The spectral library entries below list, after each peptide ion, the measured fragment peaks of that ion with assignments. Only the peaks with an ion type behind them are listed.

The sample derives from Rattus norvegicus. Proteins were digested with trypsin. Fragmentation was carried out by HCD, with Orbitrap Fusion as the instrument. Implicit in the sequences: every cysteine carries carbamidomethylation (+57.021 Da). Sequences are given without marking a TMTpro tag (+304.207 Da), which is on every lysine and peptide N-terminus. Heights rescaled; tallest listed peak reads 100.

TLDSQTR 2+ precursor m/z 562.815
'157.108','2' [y1-H2O]
'158.092','14' [y1-NH3]
'175.119','48' [y1]
'259.140','13' [y2-NH3]
'276.167','5' [y2]
'305.214','5' [cleaved tag]
'404.225','3' [y3]
'406.262','12' [b1]
'473.246','4' [y4-H2O]
'474.231','4' [y4-NH3]
'491.257','100' [y4]
'519.346','11' [b2]
'553.810','4' [precursor-H2O^2]
'589.258','3' [y5-NH3]
'606.284','4' [y5]
'634.373','30' [b3]
'703.395','3' [b4-H2O]
'719.368','4' [y6]
'721.405','7' [b4]
'849.463','5' [b5]
Assignment confidence: very strong

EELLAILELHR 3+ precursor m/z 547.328
'157.108','1' [y1-H2O]
'157.133','12' [LA-CO internal]
'158.092','4' [y1-NH3]
'175.119','37' [y1]
'185.128','5' [LA internal]
'199.180','7' [LL-CO internal]
'215.139','4' [EL-CO internal]
'223.155','2' [LH-CO internal]
'227.175','4' [LL internal]
'243.134','6' [EL internal]
'251.150','6' [LH internal]
'268.650','2' [y4-H2O^2]
'294.167','2' [y2-H2O]
'295.151','13' [y2-NH3]
'298.212','3' [LLA internal]
'305.214','3' [cleaved tag]
'312.178','14' [y2]
'334.198','4' [y5^2]
'356.218','3' [ELL internal]
'362.182','2' [ELH-H2O internal]
'380.193','3' [ELH internal]
'390.740','2' [y6^2]
'406.262','3' [a1]
'408.235','6' [y3-NH3]
'425.262','28' [y3]
'427.255','3' [ELLA internal]
'434.257','22' [b1]
'493.277','2' [LELH internal]
'535.304','10' [a2]
'536.294','3' [y4-H2O]
'537.278','3' [y4-NH3]
'554.304','40' [y4]
'563.299','88' [b2]
'648.388','16' [a3]
'650.361','4' [y5-NH3]
'658.372','2' [b3-H2O]
'667.388','59' [y5]
'676.383','100' [b3]
'761.472','5' [a4]
'763.445','2' [y6-NH3]
'780.472','26' [y6]
'789.467','34' [b4]
'832.509','1' [a5]
'834.483','2' [y7-NH3]
'851.509','31' [y7]
'860.504','32' [b5]
'964.593','5' [y8]
'973.588','3' [b6]
Assignment confidence: very strong